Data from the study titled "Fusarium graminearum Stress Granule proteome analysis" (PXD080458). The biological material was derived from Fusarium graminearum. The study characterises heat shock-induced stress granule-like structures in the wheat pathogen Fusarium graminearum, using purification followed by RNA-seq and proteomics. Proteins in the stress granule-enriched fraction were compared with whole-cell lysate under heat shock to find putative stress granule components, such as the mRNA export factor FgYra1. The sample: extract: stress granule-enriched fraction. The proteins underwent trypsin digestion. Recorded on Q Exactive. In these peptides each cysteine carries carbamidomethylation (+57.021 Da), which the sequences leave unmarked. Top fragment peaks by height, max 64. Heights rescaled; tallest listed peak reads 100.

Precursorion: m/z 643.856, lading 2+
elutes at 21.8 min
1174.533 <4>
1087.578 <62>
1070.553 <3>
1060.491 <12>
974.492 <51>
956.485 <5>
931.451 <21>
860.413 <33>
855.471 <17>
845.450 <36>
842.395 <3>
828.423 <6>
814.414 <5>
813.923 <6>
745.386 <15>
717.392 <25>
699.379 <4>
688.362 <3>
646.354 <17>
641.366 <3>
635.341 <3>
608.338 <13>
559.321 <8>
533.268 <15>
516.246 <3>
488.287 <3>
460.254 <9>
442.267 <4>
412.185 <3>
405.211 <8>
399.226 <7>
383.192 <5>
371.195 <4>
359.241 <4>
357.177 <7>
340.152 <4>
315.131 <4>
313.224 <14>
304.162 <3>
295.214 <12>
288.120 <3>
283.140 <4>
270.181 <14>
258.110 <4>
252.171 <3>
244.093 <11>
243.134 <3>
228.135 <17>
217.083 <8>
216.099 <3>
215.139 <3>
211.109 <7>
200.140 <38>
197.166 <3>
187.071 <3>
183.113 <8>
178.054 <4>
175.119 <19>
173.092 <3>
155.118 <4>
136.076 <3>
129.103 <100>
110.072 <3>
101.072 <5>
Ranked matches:
1) AKLEQAIQTER - 0.99
PTMs: none
Calculated monoisotopic mass: 1285.6990 Da
Explained intensity: 50%
Bonds covered: 10 of 10
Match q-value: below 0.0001
Protein match: Cytochrome oxidase c assembly domain-containing protein (FUG_LOCUS831, A0A4U9F0P1)
Residues: 238-248
Neutral mass: 1285.697 Da
Stretches of unproven order: none
Peaks accounted for:
1174.533 <4> [n/a]
1087.578 <62> [y9]
1070.553 <3> [y9-NH3]
1060.491 <12> [n/a]
974.492 <51> [y8]
956.485 <5> [y8-H2O]
931.451 <21> [n/a]
860.413 <33> [n/a]
855.471 <17> [n/a]
845.450 <36> [y7]
842.395 <3> [n/a]
828.423 <6> [y7-NH3]
814.414 <5> [n/a]
813.923 <6> [n/a]
745.386 <15> [n/a]
717.392 <25> [y6]
699.379 <4> [y6-H2O]
688.362 <3> [n/a]
646.354 <17> [y5]
641.366 <3> [b6]
635.341 <3> [prec-NH3++]
608.338 <13> [y10++]
559.321 <8> [n/a]
533.268 <15> [y4]
516.246 <3> [y4-NH3]
488.287 <3> [n/a]
460.254 <9> [n/a]
442.267 <4> [b4]
412.185 <3> [n/a]
405.211 <8> [y3]
399.226 <7> [n/a]
383.192 <5> [n/a]
371.195 <4> [internal LEQ]
359.241 <4> [n/a]
357.177 <7> [n/a]
340.152 <4> [n/a]
315.131 <4> [n/a]
313.224 <14> [b3]
304.162 <3> [y2]
295.214 <12> [b3-H2O]
288.120 <3> [n/a]
283.140 <4> [n/a]
270.181 <14> [n/a]
258.110 <4> [internal EQ]
252.171 <3> [n/a]
244.093 <11> [n/a]
243.134 <3> [internal LE]
228.135 <17> [n/a]
217.083 <8> [n/a]
216.099 <3> [n/a]
215.139 <3> [internal LE-CO]
211.109 <7> [n/a]
200.140 <38> [b2]
197.166 <3> [n/a]
187.071 <3> [n/a]
183.113 <8> [b2-NH3]
178.054 <4> [n/a]
175.119 <19> [y1]
173.092 <3> [n/a]
155.118 <4> [n/a]
136.076 <3> [n/a]
129.103 <100> [n/a]
110.072 <3> [n/a]
101.072 <5> [immonium Q]